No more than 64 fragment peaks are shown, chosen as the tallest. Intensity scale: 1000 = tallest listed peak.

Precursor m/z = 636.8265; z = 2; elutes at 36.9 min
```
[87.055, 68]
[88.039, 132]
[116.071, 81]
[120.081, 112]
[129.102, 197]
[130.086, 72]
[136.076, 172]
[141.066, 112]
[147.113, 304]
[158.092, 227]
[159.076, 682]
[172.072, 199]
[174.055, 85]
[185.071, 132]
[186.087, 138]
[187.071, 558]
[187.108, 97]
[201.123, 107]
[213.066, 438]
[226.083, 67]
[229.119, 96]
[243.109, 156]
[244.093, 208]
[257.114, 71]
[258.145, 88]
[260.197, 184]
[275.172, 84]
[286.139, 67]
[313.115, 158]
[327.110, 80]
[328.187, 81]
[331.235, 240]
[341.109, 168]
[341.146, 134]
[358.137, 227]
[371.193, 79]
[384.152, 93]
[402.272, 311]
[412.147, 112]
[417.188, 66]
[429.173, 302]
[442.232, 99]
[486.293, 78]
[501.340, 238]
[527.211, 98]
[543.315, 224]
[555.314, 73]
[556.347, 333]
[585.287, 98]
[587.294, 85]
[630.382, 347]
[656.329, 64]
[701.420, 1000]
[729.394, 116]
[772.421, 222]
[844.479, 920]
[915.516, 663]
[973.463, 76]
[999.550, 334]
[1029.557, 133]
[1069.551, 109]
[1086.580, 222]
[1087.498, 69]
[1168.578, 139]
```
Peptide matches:
1. DAGNAE(me)AEVAALK, very likely
Molecular formula: C53H89N15O21
Monoisotopic mass: 1271.6357 Da
Error: +2.1 ppm
Explained intensity: 67%
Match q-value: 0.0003
Protein's organism: Prevotella intermedia
Neutral mass: 1271.638 Da
Order not shown by the fragments: D1-A2
Peaks accounted for:
```
[87.055, 68] immonium N
[88.039, 132] a1
[116.071, 81] n/a
[120.081, 112] n/a
[129.102, 197] y1-H2O
[130.086, 72] y1-NH3
[136.076, 172] n/a
[141.066, 112] n/a
[147.113, 304] y1
[158.092, 227] internal NA-CO
[159.076, 682] a2
[172.072, 199] internal GN
[174.055, 85] n/a
[185.071, 132] n/a
[186.087, 138] internal NA
[187.071, 558] b2
[187.108, 97] n/a
[201.123, 107] internal EV-CO
[213.066, 438] n/a
[226.083, 67] b3-H2O
[229.119, 96] internal EV
[243.109, 156] internal AGN
[244.093, 208] b3
[257.114, 71] n/a
[258.145, 88] n/a
[260.197, 184] y2
[275.172, 84] n/a
[286.139, 67] internal AE(me)A
[313.115, 158] n/a
[327.110, 80] n/a
[328.187, 81] n/a
[331.235, 240] y3
[341.109, 168] b4-NH3
[341.146, 134] n/a
[358.137, 227] b4
[371.193, 79] internal AEVA
[384.152, 93] n/a
[402.272, 311] y4
[412.147, 112] b5-NH3
[417.188, 66] n/a
[429.173, 302] b5
[442.232, 99] n/a
[486.293, 78] n/a
[501.340, 238] y5
[527.211, 98] n/a
[543.315, 224] n/a
[555.314, 73] n/a
[556.347, 333] n/a
[585.287, 98] n/a
[587.294, 85] n/a
[630.382, 347] y6
[656.329, 64] n/a
[701.420, 1000] y7
[729.394, 116] n/a
[772.421, 222] n/a
[844.479, 920] y8
[915.516, 663] y9
[973.463, 76] n/a
[999.550, 334] n/a
[1029.557, 133] y10
[1069.551, 109] y11-NH3
[1086.580, 222] y11
[1087.498, 69] n/a
[1168.578, 139] n/a
```

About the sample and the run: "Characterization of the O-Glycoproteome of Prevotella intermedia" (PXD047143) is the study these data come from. Species: Prevotella intermedia ATCC 25611 = DSM 20706. Sample details: strain: ATCC 25611. The peptides come from proteins digested with trypsin. These spectra were measured on Orbitrap Fusion Lumos.